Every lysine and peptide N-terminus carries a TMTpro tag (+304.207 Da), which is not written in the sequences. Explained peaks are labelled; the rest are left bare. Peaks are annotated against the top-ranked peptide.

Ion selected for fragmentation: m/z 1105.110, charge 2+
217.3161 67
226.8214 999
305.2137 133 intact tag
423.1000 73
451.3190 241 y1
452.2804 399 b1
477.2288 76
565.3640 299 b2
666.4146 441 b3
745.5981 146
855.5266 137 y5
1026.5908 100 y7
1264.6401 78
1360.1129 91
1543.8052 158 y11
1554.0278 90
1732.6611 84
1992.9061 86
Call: FITPQYEGNSGFLK
Estimated confidence: fairly high, 90%
PTMs: only the fixed ones
Backbone bonds with an ion: 6 of 13
Source protein: Secreted protein (Bd3572, Q6MHH2)
Residues: 47-60
Species: Bdellovibrio bacteriovorus
Observed mass: 2208.205 Da

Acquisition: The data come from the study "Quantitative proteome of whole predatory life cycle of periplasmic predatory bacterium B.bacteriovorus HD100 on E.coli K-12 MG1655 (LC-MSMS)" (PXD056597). The sample is from Bdellovibrio bacteriovorus HD100. Experimental condition: strain: HD100 and K-12 MG1655; material: cell pellet; genotype: wild type; medium: Ca/HEPES buffer. The peptides come from proteins digested with trypsin. Instrument: Orbitrap Fusion Lumos.